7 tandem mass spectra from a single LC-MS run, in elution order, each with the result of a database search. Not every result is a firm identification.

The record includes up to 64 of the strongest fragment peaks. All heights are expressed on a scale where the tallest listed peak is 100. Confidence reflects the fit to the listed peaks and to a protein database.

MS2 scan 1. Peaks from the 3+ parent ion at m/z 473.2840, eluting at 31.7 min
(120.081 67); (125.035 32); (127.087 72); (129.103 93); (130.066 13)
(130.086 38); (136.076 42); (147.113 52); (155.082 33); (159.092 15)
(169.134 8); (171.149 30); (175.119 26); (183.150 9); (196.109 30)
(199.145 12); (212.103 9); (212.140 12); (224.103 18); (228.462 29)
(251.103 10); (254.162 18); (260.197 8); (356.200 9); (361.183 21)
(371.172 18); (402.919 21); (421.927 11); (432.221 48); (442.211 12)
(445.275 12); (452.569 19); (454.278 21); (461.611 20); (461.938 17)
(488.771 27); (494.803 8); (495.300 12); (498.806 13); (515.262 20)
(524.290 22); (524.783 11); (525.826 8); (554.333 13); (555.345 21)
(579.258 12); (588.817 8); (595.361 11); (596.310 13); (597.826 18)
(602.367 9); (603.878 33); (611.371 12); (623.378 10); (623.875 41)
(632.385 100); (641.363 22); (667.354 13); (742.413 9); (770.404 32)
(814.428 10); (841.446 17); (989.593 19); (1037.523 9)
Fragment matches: 127.087 a2 | 155.082 b2 | 175.119 y1 | 212.103 b3 | 254.162 y2-H2O | 402.919 y10+++ | 421.927 y11+++ | 454.278 y12+++ | 498.806 y8++ | 555.345 y9++ | 595.361 y10-NH3++ | 603.878 y10++ | 623.378 y11-H2O++ | 623.875 y11-NH3++ | 632.385 y11++
Ranking:
1) GPGPLTLTRPRPR | 90%
Share of listed intensity explained: 30%; Protein match: FLYWCH-type zinc finger-containing protein 1 (FLYWCH1, Q4VC44); Measured neutral mass: 1416.830 Da
Looks chimeric with: IRELEEAM[Oxidation]AGER (3+), giving 361.183 y3 | 432.221 y4 | 579.258 y5 | 641.363 b5 | 770.404 b6 | 841.446 b7

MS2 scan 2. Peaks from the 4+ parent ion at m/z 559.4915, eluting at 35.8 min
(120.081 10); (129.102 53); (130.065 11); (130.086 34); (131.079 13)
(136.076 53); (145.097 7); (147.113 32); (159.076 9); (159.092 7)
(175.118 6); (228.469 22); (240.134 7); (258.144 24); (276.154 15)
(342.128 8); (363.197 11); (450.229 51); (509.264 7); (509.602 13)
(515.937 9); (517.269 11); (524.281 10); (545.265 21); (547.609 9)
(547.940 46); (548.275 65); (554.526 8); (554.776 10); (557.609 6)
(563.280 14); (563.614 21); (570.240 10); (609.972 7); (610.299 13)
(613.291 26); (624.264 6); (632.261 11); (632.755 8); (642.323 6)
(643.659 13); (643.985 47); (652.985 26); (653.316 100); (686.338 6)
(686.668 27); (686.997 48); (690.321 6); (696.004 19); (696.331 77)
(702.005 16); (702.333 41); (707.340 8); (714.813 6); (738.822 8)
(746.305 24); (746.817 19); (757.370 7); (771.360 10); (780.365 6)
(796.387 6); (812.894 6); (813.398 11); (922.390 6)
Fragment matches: 136.076 imm. Y | 363.197 y3 | 450.229 y4 | 570.240 b5 | 613.291 y5 | 632.261 b11++ | 746.305 b13++ | 922.390 b8
Ranking:
1) LM[Oxidation]DHGQSHPEDIDMYSTRS | 80%
2) LMDHGQSHPEDIDM[Oxidation]YSTRS | 10%
The fragments leave the site open.
Protein match: MICOS complex subunit MIC27 (APOOL, Q6UXV4); Measured neutral mass: 2233.937 Da

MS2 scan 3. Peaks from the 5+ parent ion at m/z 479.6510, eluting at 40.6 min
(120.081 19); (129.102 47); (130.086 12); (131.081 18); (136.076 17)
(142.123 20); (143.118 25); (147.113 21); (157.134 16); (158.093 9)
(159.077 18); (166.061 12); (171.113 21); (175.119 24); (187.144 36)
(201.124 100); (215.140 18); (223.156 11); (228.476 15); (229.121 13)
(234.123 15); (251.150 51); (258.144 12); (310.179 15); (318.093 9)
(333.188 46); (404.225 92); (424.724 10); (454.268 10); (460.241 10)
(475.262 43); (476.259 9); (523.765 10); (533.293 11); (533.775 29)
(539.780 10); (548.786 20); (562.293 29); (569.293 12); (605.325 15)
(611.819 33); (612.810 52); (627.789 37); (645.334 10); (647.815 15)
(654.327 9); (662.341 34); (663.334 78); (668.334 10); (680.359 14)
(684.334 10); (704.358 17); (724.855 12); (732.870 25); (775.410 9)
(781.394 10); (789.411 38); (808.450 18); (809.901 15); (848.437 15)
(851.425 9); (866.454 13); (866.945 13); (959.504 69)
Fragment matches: 120.081 imm. F | 143.118 a2 | 158.093 y1-NH3 | 171.113 b2 | 175.119 y1 | 258.144 internal GLS | 333.188 y3 | 404.225 y4 | 475.262 y5 | 562.293 y6 | 645.334 y7-H2O | 680.359 b12-NH3++ | 704.358 y21+++ | 789.411 b15++ | 866.454 b17++
Ranking:
1) LGLSVFTHHRVESGGPGTSAASAR | 90%
Share of listed intensity explained: 28%; Protein match: Multiple myeloma tumor-associated protein 2 (MMTAG2, Q9BU76); Measured neutral mass: 2393.219 Da

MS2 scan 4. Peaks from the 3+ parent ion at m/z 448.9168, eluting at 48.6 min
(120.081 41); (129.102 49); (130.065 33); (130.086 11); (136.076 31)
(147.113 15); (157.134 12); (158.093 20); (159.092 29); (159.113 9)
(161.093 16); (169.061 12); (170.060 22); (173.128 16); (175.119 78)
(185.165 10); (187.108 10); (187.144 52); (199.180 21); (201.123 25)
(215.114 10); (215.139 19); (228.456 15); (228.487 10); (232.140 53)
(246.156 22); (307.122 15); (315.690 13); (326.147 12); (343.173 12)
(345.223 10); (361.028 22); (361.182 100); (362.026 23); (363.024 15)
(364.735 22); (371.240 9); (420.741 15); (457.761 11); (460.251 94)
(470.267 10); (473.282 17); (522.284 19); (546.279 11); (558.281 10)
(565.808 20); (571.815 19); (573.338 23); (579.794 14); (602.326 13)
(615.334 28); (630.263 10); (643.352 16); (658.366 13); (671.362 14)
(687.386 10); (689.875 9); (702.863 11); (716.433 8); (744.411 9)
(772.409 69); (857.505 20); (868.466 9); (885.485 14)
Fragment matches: 158.093 y1-NH3 | 159.092 imm. W | 175.119 y1 | 187.144 a2 | 215.114 y2-NH3 | 215.139 b2 | 232.140 y2 | 343.173 y3-H2O | 361.182 y3 | 371.240 b3 | 460.251 y4 | 558.281 internal RTWN | 565.808 y9++ | 573.338 y5 | 658.366 b5 | 744.411 a6 | 772.409 b6 | 868.466 b7-NH3 | 885.485 b7
Ranking:
1) TLRTWNLVEGR | 99%
Share of listed intensity explained: 46%; Protein match: p21-activated protein kinase-interacting protein 1 (PAK1IP1, Q9NWT1); Measured neutral mass: 1343.729 Da

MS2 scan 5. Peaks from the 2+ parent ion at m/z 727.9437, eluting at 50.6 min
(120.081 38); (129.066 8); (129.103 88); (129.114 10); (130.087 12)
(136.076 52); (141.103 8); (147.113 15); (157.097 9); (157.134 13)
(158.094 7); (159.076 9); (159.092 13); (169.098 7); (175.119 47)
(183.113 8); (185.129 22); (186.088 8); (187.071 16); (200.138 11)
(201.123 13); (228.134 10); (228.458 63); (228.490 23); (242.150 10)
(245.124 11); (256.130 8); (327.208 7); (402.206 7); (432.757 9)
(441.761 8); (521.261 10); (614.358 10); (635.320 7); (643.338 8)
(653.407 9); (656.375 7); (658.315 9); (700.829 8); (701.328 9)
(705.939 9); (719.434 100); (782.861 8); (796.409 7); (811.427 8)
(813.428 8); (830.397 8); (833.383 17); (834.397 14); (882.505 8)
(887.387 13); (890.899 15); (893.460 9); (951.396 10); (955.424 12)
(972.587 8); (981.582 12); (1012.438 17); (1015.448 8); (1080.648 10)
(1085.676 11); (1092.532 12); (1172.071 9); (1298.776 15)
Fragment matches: 129.114 a1 | 158.094 y1-NH3 | 175.119 y1 | 242.150 internal AIG | 245.124 y2-NH3 | 327.208 b7++ | 432.757 b9-H2O++ | 441.761 b9++ | 653.407 b7 | 719.434 prec-NH3++ | 882.505 b9 | 972.587 y9 | 981.582 b10 | 1080.648 b11 | 1085.676 y10 | 1298.776 y13
Ranking:
1) RAAAIGITQVVISR | 99%
Share of listed intensity explained: 28%; Protein match: Sideroflexin-2 (SFXN2, Q96NB2); Measured neutral mass: 1453.873 Da

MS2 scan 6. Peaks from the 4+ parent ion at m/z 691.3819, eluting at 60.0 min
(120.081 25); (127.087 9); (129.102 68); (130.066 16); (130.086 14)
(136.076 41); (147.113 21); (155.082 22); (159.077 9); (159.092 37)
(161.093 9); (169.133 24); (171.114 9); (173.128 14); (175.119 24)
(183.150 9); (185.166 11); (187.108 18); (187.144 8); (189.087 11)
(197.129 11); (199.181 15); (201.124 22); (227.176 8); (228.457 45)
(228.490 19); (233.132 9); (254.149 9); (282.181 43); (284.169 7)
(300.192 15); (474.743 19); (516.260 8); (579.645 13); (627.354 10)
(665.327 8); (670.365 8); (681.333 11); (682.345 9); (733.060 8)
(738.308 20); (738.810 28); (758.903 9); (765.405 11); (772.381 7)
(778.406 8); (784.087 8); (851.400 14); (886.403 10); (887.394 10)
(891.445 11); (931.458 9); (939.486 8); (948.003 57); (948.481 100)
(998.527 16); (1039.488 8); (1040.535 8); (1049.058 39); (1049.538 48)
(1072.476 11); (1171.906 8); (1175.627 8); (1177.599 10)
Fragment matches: 175.119 y1 | 187.108 b2 | 254.149 internal GPV | 282.181 b3-H2O | 300.192 b3 | 474.743 y9++ | 516.260 y10-H2O++ | 784.087 y22+++ | 931.458 y9-NH3 | 939.486 y17-NH3++ | 948.003 y17++ | 948.481 y9 | 998.527 y18++ | 1040.535 y19-NH3++ | 1049.058 y19++ | 1049.538 y10 | 1175.627 y22++
Ranking:
1) VSLLGPVTTPEHQLLKTPSSSSLSQR | 90%
Share of listed intensity explained: 37%; Protein match: Rac GTPase-activating protein 1 (RACGAP1, Q9H0H5); Measured neutral mass: 2761.498 Da

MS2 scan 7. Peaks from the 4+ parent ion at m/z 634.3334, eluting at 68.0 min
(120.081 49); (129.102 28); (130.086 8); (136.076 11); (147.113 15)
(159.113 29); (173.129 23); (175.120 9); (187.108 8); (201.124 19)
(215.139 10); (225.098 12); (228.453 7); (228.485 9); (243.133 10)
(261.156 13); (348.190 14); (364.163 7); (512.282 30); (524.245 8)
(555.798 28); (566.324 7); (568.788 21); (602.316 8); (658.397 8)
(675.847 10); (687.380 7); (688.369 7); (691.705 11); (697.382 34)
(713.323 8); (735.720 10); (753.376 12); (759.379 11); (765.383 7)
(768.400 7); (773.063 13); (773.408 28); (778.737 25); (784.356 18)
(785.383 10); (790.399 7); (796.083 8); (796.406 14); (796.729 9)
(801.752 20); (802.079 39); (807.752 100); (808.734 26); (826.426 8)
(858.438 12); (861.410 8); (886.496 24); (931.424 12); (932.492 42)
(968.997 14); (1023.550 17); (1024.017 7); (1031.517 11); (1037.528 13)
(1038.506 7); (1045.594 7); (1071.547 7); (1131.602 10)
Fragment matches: 120.081 imm. F | 129.102 y1-H2O | 130.086 y1-NH3 | 136.076 imm. Y | 147.113 y1 | 173.129 a2 | 201.124 b2 | 261.156 y2 | 348.190 y3 | 602.316 y10++ | 675.847 y11++ | 697.382 y18+++ | 735.720 y19+++ | 753.376 y7-H2O | 759.379 y13-H2O++ | 768.400 y13++ | 778.737 y20+++ | 796.729 b21+++ | 807.752 y21+++
Ranking:
1) ISEDLRATLNAFLYRTGQHSNK | 90%
Share of listed intensity explained: 39%; Measured neutral mass: 2533.304 Da

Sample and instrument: Sample from Homo sapiens. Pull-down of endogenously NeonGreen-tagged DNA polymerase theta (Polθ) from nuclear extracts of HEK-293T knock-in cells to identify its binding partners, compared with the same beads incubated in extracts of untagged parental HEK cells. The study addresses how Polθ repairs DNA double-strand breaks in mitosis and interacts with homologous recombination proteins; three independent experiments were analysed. Proteins were digested with trypsin. Instrument: Orbitrap Exploris 480 (fragmentation by HCD).